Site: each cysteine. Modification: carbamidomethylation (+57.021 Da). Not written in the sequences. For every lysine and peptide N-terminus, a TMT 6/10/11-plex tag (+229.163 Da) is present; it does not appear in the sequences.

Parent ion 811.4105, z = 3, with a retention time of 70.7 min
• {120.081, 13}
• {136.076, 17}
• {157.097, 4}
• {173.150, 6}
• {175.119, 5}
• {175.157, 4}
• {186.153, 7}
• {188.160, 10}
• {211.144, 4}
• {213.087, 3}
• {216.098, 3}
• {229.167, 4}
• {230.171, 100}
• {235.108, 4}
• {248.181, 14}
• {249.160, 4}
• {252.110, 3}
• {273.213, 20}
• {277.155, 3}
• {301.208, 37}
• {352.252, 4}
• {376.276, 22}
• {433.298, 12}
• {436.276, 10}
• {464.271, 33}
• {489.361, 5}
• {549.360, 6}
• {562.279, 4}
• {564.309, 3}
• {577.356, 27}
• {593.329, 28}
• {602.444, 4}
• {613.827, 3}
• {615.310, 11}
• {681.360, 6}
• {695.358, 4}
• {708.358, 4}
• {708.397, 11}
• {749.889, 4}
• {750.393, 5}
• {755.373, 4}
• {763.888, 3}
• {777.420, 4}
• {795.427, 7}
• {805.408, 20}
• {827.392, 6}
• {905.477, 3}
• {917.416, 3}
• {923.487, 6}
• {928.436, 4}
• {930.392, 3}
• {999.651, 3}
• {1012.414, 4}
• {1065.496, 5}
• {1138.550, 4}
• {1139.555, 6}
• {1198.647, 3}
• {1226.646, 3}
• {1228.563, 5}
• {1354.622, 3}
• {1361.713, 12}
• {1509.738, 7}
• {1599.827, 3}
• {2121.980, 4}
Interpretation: AYLMSQPLAYHTPDCGK + a sodium ion in place of a proton (+21.982 Da) (site open)
Certainty: probable
From protein: Betaine--homocysteine S-methyltransferase 1 (Bhmt, O35490)
Location: 242-258
Organism: Mus musculus
Ion assignments:
  136.076 immonium Y
  211.144 int(PL)
  216.098 int(SQ)
  230.171 tag ion
  235.108 int(AY)
  249.160 int(YL-CO)
  273.213 a1+
  277.155 int(YL)
  301.208 b1+
  376.276 y1+
  433.298 y2+
  436.276 a2+
  464.271 b2+
  549.360 a3+
  577.356 b3+
  593.329 y3+
  708.397 b4+
  755.373 y11++
  777.420 b5-H2O+
  795.427 b5+
  805.408 parent-H2O+++
  827.392 y5+
  905.477 b6-H2O+
  923.487 b6+
  928.436 y6+
  1065.496 y7+
  1228.563 y8+
  1509.738 y11+

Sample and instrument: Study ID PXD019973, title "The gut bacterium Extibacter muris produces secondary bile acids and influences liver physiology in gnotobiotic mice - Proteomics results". Organism: Mus musculus. The sample: material: liver. Peptides were produced with trypsin as the protease. Instrument = Q Exactive HF.